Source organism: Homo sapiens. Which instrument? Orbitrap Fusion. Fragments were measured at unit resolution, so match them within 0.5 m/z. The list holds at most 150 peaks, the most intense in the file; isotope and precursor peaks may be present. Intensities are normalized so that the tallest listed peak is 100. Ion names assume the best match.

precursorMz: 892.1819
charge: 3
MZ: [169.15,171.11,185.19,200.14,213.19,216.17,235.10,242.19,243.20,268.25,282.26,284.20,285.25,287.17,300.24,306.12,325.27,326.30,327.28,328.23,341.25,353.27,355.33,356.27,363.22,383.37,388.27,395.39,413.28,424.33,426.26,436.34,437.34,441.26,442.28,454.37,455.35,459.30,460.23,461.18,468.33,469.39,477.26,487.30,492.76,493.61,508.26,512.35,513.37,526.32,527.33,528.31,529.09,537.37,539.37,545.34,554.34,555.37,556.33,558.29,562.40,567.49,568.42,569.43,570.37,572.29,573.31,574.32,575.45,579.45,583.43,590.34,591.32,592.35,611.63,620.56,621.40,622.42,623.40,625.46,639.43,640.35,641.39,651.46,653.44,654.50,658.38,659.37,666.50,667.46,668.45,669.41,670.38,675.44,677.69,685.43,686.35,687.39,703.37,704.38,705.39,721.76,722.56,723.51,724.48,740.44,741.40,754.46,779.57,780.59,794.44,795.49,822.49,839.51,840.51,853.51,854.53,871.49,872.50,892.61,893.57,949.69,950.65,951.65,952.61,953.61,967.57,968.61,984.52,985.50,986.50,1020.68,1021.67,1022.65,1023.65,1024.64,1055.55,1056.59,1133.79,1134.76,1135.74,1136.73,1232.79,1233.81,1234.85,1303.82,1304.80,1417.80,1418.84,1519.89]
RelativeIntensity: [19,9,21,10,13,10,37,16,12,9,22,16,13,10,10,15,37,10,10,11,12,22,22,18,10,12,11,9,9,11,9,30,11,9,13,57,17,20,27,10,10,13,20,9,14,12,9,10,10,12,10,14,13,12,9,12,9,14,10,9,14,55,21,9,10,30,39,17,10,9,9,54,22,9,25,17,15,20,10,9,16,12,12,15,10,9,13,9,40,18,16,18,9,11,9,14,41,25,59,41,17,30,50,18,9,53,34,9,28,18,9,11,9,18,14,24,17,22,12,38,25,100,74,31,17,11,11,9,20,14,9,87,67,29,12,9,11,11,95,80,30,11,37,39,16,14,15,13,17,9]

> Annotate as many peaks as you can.
268.25 y2 +LK[Label:13C(6)15N(2)]
325.27 y3 +G
454.37 y4 +E
567.49 y5 +L
666.50 y6 +V
779.57 y7 +I
949.69 y9 +GL
1020.68 y10 +A
1133.79 y11 +I
1232.79 y12 +V
1303.82 y13 +A
235.10 b2 +SM[Oxidation]
306.12 b3 +A
363.22 b4 +G
477.26 b5 +N
590.34 b6 +I
703.37 b7 +I
871.49 b9 +PA
984.52 b10 +I
1055.55 b11 +A
686.35 b14++ +TTN
460.23 b5-NH3
572.29 b6-H2O
573.31 b6-NH3
853.51 b9-H2O
967.57 b10-NH3
436.34 y4-H2O or b9++
455.35 y4 iso1
461.18 b5-NH3 iso1
568.42 y5 iso1
574.32 b6-NH3 iso1
591.32 b6 iso1
667.46 y6 iso1
780.59 y7 iso1
854.53 b9-H2O iso1
872.50 b9 iso1
950.65 y9 iso1
985.50 b10 iso1
1021.67 y10 iso1
1134.76 y11 iso1

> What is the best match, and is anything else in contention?
1. SM[Oxidation]AGNIIPAIATTNAVIAGLIVLEGLK[Label:13C(6)15N(2)]	firm, 99%

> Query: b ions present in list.
b2, b3, b4, b5, b6, b7, b9, b10, b11 and b14.

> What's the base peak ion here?
The identity of the m/z 949.69 peak is y9: the last 9 residues (GLIVLEGLK), charge 1+.

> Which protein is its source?
SUMO-activating enzyme subunit 2 (UBA2, Q9UBT2), residues 378 to 404.